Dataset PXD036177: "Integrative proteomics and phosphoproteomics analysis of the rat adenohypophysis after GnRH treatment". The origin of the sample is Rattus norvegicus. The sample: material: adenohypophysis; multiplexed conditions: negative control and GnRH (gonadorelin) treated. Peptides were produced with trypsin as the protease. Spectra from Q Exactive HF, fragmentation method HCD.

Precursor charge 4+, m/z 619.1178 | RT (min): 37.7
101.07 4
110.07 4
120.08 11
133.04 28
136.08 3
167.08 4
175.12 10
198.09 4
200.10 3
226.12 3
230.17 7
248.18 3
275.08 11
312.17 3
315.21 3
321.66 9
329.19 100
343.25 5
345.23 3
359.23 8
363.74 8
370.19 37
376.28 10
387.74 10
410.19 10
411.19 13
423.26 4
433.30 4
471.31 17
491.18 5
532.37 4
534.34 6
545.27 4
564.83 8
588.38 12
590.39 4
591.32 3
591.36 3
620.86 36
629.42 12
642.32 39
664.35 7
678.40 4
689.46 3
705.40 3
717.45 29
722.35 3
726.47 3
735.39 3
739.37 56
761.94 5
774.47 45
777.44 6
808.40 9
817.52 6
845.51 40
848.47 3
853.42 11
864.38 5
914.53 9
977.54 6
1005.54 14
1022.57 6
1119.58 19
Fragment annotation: 376.28 y1; 532.37 y3; 629.42 y4; 315.21 y4++; 726.47 y5; 363.74 y5++; 564.83 b6++; 705.40 b9++; 761.94 b10++; 423.26 b3-H2O++; 230.17 intact tag
Top candidate: [TMT6plex]-M[Oxidation]EK[TMT6plex]PPAPPSLPAGPPGVK[TMT6plex] [90%]
Molecular formula: C105[13C]12H192N23[15N]3O29S; Error: +1.5 ppm; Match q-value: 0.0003; Measured neutral mass: 2472.442 Da
Probable co-eluting peptide: [TMT6plex]-IQFVGAC[Carbamidomethyl]NPPTDPGR/3 at m/z 619.99, with 175.12 y1; 329.19 y3; 471.31 b2; 545.27 y5; 642.32 y6; 717.45 b4; 739.37 y7; 774.47 b5; 845.51 b6; 853.42 y8; 1005.54 b7; 1119.58 b8